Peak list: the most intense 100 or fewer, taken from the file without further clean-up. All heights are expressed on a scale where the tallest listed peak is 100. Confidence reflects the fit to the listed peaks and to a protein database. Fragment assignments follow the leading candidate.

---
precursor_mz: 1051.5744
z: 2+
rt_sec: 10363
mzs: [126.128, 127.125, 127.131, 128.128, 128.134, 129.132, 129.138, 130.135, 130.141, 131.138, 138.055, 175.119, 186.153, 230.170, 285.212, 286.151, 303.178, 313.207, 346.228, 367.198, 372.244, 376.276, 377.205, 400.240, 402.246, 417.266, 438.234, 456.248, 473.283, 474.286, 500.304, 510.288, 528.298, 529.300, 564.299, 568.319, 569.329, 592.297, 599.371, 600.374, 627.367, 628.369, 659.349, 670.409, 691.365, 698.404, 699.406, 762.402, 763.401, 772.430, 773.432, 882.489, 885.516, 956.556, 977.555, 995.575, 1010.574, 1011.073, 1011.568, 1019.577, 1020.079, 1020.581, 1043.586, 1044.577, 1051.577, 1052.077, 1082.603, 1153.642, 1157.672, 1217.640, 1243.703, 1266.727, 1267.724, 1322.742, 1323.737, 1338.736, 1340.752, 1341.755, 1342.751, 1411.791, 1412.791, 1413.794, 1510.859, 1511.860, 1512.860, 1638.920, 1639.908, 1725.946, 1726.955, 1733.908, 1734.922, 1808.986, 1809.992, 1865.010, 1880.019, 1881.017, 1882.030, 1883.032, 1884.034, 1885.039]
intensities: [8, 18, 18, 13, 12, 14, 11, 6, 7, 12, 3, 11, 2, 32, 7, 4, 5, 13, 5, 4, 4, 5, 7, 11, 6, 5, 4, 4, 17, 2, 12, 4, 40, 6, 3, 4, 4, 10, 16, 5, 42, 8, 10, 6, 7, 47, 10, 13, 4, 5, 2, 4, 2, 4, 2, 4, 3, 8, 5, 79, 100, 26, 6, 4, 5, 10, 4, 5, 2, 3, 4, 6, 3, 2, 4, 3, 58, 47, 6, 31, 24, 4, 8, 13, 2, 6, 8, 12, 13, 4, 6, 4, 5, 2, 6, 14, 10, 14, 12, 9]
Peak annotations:
126.128,tag reporter
127.125,tag reporter
127.131,tag reporter
128.128,tag reporter
128.134,tag reporter
129.132,tag reporter
129.138,tag reporter
130.135,tag reporter
130.141,tag reporter
131.138,tag reporter
175.119,y1
230.170,cleaved tag
286.151,y3-NH3
303.178,y3
377.205,b1
400.240,b2-CH4SO
402.246,y4
456.248,internal-PSLSA
473.283,y5
474.286,y5 M+1
528.298,b3-CH4SO
529.300,b3-CH4SO M+1
564.299,a3
569.329,internal-PSLSAL
592.297,b3
627.367,b4-CH4SO
628.369,b4-CH4SO M+1
659.349,y7
691.365,b4
698.404,b5-CH4SO
699.406,b5-CH4SO M+1
762.402,b5
763.401,b5 M+1
772.430,y8
773.432,y8 M+1
882.489,b7-CH4SO
885.516,y9
956.556,y10
995.575,b8-CH4SO
1019.577,prec-CH4SO^2
1020.079,prec-CH4SO^2 M+1
1020.581,prec-CH4SO^2 M+2
1043.586,y11
1051.577,prec^2
1052.077,prec^2 M+1
1082.603,b9-CH4SO
1153.642,b10-CH4SO
1217.640,b10
1243.703,y13
1266.727,b11-CH4SO
1267.724,b11-CH4SO M+1
1322.742,y14-H2O
1323.737,y14-NH3
1340.752,y14
1341.755,y14 M+1
1342.751,y14 M+2
1411.791,y15
1412.791,y15 M+1
1413.794,y15 M+2
1510.859,y16
1511.860,y16 M+1
1512.860,y16 M+2
1638.920,y17
1725.946,y18
1726.955,y18 M+1
ID: (+229.16)-M(+15.99)SQVAPSLSALIGEAVGAR
Confidence: firm
PTMs: a TMT 6/10/11-plex tag on the N-terminus and oxidation on M1
Formula: C87[13C]4H157N24[15N]O29S
Monoisotopic mass: 2101.1404 Da
From protein: Nucleolar protein 56 (NOP56, O00567)
Protein positions: 289-307
Organism: Homo sapiens
Stretches of unproven order: S7-L8, G13-E14, G17-A18

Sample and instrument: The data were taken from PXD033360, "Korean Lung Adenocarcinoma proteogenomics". organism=Homo sapiens. Recorded for this sample: material: lung tissue; clinical group: never-smoker lung adenocarcinoma without EGFR or ALK alteration; extract: tryptic peptides, high-pH reversed-phase fraction, global proteome; fraction: 9. Cleaved with trypsin. The spectra come from Q Exactive, and fragmentation was by HCD.